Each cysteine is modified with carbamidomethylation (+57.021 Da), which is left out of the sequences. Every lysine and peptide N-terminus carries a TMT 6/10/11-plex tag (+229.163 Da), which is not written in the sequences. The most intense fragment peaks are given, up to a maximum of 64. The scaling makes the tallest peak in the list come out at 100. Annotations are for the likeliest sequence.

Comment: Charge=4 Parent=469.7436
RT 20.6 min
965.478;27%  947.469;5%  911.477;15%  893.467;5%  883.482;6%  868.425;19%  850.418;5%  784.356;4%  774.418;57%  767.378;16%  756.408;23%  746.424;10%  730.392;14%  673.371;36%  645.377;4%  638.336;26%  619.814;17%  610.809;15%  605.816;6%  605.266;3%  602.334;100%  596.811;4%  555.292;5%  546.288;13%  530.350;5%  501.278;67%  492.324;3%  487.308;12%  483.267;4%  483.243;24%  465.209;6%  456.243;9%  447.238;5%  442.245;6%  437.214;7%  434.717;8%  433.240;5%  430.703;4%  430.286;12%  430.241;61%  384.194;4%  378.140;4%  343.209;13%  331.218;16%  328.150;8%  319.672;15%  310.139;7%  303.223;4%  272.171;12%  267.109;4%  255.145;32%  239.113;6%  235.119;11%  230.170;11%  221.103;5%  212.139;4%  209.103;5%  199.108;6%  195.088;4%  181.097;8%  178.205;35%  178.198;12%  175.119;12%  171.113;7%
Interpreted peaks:
m/z 175.119: y1+ +R
m/z 272.171: y2+ +P
m/z 343.209: y3+ +A
m/z 430.241: y4+ +S
m/z 501.278: y5+ +A
m/z 638.336: y6+ +H
m/z 319.672: y6++
m/z 767.378: y7+ +E
m/z 384.194: y7++
m/z 868.425: y8+ +T
m/z 434.717: y8++
m/z 965.478: y9+ +P
m/z 483.243: y9++
m/z 331.218: b1+ +T
m/z 430.286: b2+ +V
m/z 487.308: b3+ +G
m/z 602.334: b4+ +D
m/z 673.371: b5+ +A
m/z 774.418: b6+ +T
m/z 911.477: b7+ +H
m/z 456.243: b7++
m/z 555.292: b9++ +PT
m/z 619.814: b10++ +E
m/z 255.145: y2-NH3+
m/z 483.267: y5-H2O+
m/z 850.418: y8-H2O+
m/z 947.469: y9-H2O+
m/z 756.408: b6-H2O+
m/z 893.467: b7-H2O+
m/z 447.238: b7-H2O++
m/z 546.288: b9-H2O++
m/z 610.809: b10-H2O++
m/z 303.223: a1+
m/z 645.377: a5+
m/z 746.424: a6+
m/z 883.482: a7+
m/z 171.113: internal-PT-CO
m/z 181.097: internal-PT-H2O
m/z 199.108: internal-PT
m/z 209.103: internal-HA
m/z 221.103: internal-TH-H2O
m/z 235.119: internal-HP
m/z 239.113: internal-TH
m/z 267.109: internal-EH
m/z 310.139: internal-PTE-H2O
m/z 328.150: internal-PTE
m/z 437.214: internal-THPT
m/z 465.209: internal-HPTE
m/z 230.170: tag ion
Suggested sequence: TVGDATHPTEHASAPR
Confidence: near certain
Next best: none close
Matched intensity: 88%
From protein: Golgin subfamily A member 5 (Golga5, Q9QYE6)
Residues: 90-105
Protein's organism: Mus musculus
Measured neutral mass: 1874.945 Da
Stretches of unproven order: none

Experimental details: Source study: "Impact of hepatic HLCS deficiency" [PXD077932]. The biological material was derived from Mus musculus. Sample conditions: run type: fraction series; material: liver; genotype: Hlcs floxed; time: 24 h fasted; tmt mix: eGFP-injected control and iCre-injected Hlcs liver knockout; fraction: 8. Enzyme: trypsin. The measurements used Orbitrap Fusion Lumos as the mass spectrometer and HCD for fragmentation.